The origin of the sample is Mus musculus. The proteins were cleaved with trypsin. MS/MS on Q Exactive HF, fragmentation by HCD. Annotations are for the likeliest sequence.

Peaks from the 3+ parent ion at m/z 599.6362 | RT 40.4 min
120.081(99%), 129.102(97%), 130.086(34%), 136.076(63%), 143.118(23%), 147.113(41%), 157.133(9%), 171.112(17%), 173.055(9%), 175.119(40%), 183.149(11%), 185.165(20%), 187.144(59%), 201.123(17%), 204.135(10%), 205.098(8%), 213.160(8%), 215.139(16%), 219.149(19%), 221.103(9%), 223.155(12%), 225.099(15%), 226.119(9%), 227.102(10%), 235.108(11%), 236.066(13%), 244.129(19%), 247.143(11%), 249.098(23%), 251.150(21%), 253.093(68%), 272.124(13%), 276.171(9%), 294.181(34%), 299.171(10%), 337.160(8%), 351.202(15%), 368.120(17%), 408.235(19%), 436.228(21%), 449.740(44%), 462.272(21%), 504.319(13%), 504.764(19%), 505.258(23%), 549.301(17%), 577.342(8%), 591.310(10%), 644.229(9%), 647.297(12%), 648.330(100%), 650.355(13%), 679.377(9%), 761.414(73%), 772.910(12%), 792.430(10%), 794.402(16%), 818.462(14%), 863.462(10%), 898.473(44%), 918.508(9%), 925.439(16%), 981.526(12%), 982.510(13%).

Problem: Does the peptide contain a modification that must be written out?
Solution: The answer is no.

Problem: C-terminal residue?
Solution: The residue is lysine (K).

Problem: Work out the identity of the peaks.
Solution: 147.113 [y1 +K] | 294.181 [y2 +F] | 204.135 [y3++ +I] | 504.319 [y4 +P] | 577.342 [y10++] | 772.910 [y13++ +DFE] | 253.093 [b2 +DH] | 368.120 [b3 +D] | 644.229 [b5 +FE] | 647.297 [b11++] | 129.102 [y1-H2O] | 130.086 [y1-NH3] | 276.171 [y2-H2O] | 225.099 [a2] | 120.081 [Imm-F]

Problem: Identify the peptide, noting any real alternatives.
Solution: DHDFEPLRPGEPIFK [confident]

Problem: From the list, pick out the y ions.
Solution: y1, y2, y3, y4, y10 and y13.

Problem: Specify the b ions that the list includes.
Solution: b2, b3, b5 and b11.